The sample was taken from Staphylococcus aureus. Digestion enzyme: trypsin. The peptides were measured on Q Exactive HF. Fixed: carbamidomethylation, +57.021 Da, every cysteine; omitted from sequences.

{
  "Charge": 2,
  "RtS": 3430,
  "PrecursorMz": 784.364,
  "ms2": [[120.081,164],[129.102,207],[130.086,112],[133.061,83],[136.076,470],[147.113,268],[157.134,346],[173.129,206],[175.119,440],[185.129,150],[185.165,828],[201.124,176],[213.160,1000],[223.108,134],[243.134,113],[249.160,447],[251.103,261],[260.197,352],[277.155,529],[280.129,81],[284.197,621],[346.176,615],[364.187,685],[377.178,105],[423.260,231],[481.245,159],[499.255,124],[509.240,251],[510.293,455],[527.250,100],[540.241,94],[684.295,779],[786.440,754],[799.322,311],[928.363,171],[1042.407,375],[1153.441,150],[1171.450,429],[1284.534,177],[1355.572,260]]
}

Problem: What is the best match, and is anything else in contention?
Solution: LVAIENEDGSYSDR, firm

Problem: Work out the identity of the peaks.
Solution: y(1) = 175.119 | y(3) = 377.178 | y(4) = 540.241 | y(6) = 684.295 | y(7) = 799.322 | y(8) = 928.363 | y(9) = 1042.407 | y(10) = 1171.450 | y(11) = 1284.534 | y(12) = 1355.572 | b(2) = 213.160 | b(3) = 284.197 | y(10)-H2O = 1153.441 | a(2) = 185.165 | int. AI-CO = 157.134 | int. AI = 185.129 | int. SY-CO = 223.108 | int. IE = 243.134 | int. SY = 251.103 | immonium Y = 136.076

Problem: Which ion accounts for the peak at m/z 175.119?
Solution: m/z 175.119 = y(1); the last residue (R), charge 1+.

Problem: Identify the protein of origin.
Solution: NH(3)-dependent NAD(+) synthetase (nadE, A0A380EL27), residues 233 to 246; it is shared, with other genes numbering 10.